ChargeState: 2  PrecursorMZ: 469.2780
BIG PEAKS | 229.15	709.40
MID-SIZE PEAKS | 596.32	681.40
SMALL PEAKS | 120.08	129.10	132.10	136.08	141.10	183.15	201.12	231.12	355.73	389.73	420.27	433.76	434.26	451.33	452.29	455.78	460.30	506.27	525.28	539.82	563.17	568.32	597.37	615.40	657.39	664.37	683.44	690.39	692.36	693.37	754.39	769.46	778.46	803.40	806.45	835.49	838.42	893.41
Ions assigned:
709.40: b7
229.15: y2
681.40: a7
596.32: b6
525.28: b5
769.46: y7
568.32: a6
806.45: b8
433.76: y8(2+)
141.10: a2
132.10: y1
Putative peptide: APRAEALPL - almost certain
PTMs: none; Monoisotopic mass: 936.5393 Da; Matched intensity: 80%; Backbone bonds with an ion: 6 of 8; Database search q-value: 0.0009; Protein match: Integrin alpha-6 (ITGA6, P23229); Position in protein: 66-74; Taxon: Homo sapiens; Neutral mass: 936.541 Da; Stretches of unproven order: R3-E5

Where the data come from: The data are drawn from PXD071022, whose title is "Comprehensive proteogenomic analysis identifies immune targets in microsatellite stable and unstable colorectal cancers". The material is from Homo sapiens. The sample: material: primary tumor tissue (colon); clinical group: colorectal adenocarcinoma; extract: HLA class I peptides (W6/32 immunoprecipitation). Peptides analyzed as is, no protease digest. Acquisition instrument: Orbitrap Ascend.